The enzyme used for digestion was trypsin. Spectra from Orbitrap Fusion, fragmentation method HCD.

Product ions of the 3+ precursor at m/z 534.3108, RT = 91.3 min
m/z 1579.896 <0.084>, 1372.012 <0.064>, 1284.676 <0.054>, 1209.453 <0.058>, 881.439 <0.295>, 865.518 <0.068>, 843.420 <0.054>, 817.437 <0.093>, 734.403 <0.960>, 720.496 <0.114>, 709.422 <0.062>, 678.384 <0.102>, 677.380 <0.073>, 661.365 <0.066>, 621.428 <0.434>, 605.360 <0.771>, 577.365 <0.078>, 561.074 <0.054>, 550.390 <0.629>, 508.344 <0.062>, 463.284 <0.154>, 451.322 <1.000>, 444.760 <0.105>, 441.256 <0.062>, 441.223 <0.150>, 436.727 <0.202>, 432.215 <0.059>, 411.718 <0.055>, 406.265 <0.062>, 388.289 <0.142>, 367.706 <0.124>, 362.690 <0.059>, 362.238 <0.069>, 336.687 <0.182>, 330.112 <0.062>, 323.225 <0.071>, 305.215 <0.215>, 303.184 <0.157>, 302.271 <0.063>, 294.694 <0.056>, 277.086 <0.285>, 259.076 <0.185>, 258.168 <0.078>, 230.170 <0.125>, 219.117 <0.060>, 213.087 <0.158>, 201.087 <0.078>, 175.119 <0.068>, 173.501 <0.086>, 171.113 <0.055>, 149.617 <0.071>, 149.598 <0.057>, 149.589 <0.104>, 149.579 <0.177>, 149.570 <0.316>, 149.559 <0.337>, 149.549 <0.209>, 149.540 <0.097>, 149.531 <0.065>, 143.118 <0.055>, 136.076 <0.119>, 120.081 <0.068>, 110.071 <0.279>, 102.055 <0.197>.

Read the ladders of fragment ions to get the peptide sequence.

The neutral mass is 1599.911 Da for the 3+ precursor at m/z 534.3108.

From a start of water plus a proton (19.018), the y ions read from the C-terminal end:
y1 451.322: +432.304 = K(+304.21)
y2 550.390: +99.068 = V
y3 621.428: +71.038 = A
y4 720.496: +99.068 = V
Interval from the last y ion to the full peptide (MH+): 880.42 = a gap of unknown composition

b ladder, read from the N-terminal end, beginning with a proton (1.007):
b1 362.238: +361.231 = G with the terminal +304.21
b2 463.284: +101.046 = T
b4 605.360: +142.076 = a gap consistent with A + A
b5 734.403: +129.043 = E
b6 881.439: +147.036 = M(+15.99)

Reading, N- to C-terminus: [TMTpro]-GT[142.076]EM[Oxidation]VAVK[TMTpro] (unresolved stretches are given as masses).

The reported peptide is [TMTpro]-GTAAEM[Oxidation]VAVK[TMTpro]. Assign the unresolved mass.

142.076 Da is AA, whose residues add up to 142.074.
The peptide's calculated mass is 1599.915 Da.

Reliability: 99%
Peak identities:
ion	m/z
y1	451.322
y2	550.390
y3	621.428
y4	720.496
b1	362.238
b2	463.284
b4	605.360
b5	734.403
b6	881.439
b6-64	817.437
a4	577.365
int VA-28	143.118
int VA	171.113
int AE	201.087
int EM[Oxidation]-18	259.076
int EM[Oxidation]	277.086
imm E	102.055
intact tag	305.215